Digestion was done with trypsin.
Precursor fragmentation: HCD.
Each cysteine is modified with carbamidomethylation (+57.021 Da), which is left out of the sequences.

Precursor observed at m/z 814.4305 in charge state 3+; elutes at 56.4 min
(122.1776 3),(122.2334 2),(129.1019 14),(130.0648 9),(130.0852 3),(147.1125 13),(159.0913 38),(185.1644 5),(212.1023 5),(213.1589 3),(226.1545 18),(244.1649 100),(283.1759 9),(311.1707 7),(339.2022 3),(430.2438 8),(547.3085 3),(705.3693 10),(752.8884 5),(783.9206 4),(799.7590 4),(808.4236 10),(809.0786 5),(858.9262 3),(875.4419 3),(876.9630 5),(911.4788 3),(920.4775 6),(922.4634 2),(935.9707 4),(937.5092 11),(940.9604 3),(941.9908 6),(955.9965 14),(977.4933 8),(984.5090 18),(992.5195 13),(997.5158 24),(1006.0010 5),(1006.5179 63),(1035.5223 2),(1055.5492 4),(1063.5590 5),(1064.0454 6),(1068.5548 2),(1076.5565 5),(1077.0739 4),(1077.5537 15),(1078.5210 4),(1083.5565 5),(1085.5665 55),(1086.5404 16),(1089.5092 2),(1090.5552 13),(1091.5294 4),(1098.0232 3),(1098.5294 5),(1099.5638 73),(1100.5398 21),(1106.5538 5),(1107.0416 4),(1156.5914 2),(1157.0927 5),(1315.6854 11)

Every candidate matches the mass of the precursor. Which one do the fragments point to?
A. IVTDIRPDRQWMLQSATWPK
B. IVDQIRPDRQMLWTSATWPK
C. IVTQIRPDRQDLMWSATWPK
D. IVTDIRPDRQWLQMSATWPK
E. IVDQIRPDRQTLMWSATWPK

Choice E (IVDQIRPDRQTLMWSATWPK). How many b and y ions match? 9 for A, 13 for B, 11 for C, 9 for D and 15 for E.

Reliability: 99%
Peak identities:
y1-H2O	129.10
y1-NH3	130.09
y1	147.11
immonium W	159.09
a2	185.16
b2	213.16
y2-H2O	226.15
y2	244.16
y3	430.24
b9 2+	547.31
y17 3+	705.37
y12 2+	752.89
b13 2+	783.92
precursor-H2O 3+	808.42
y14 2+	858.93
y7	875.44
b14 2+	876.96
b15-H2O 2+	911.48
b15 2+	920.48
b8	937.51
b16 2+	956.00
y16-H2O 2+	984.51
b17-H2O 2+	997.52
b17 2+	1006.52
b18-H2O 2+	1090.56
b18 2+	1099.56
y18-NH3 2+	1106.55